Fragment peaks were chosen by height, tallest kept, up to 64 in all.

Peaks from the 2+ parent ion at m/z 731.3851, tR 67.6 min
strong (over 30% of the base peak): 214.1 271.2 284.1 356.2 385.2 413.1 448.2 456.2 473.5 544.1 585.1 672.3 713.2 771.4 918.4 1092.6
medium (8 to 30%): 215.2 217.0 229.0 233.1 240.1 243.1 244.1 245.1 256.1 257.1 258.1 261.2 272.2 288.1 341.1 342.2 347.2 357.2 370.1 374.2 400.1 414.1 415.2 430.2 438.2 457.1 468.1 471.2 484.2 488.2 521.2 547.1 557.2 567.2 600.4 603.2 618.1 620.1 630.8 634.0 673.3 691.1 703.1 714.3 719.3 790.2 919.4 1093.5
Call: [Gln->pyro-Glu]-QMLGMFVSTVPLR
Confidence: 99%
PTMs: cyclisation to pyroglutamate on the N-terminus
Monoisotopic mass: 1460.7520 Da
Intensity explained: 37%
Bond coverage: 10 of 12
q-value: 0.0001
Source protein: Surfactin synthase subunit 1 (srfAA, P27206)
Species: Bacillus subtilis
Measured neutral mass: 1460.756 Da
Order not fixed by the main ion series: Q1-M2, L12-R13
Peaks accounted for: 243.1: b2, 288.1: y2, 356.2: b3, 357.2: b3 13C, 385.2: y3, 413.1: b4, 414.1: b4 13C, 484.2: y4, 544.1: b5, 567.2: y5-H2O, 585.1: y5, 672.3: y6, 673.3: y6 13C, 691.1: b6, 771.4: y7, 790.2: b7, 918.4: y8, 919.4: y8 13C

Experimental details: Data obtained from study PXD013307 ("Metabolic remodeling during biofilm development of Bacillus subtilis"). Species: Bacillus subtilis subsp. subtilis NCIB 3610 = ATCC 6051 = DSM 10. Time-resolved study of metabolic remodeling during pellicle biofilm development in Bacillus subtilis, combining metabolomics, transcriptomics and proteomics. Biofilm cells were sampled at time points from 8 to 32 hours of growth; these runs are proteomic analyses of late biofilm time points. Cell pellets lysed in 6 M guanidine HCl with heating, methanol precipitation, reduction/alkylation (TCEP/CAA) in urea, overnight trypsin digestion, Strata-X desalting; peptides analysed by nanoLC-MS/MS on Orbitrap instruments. The sample: strain: NCIB 3610; material: pellicle biofilm cells; time: 28 h. The sample was digested using trypsin. Peptide fragmentation: HCD. Fragment masses are of low resolution, good to about 0.5 m/z.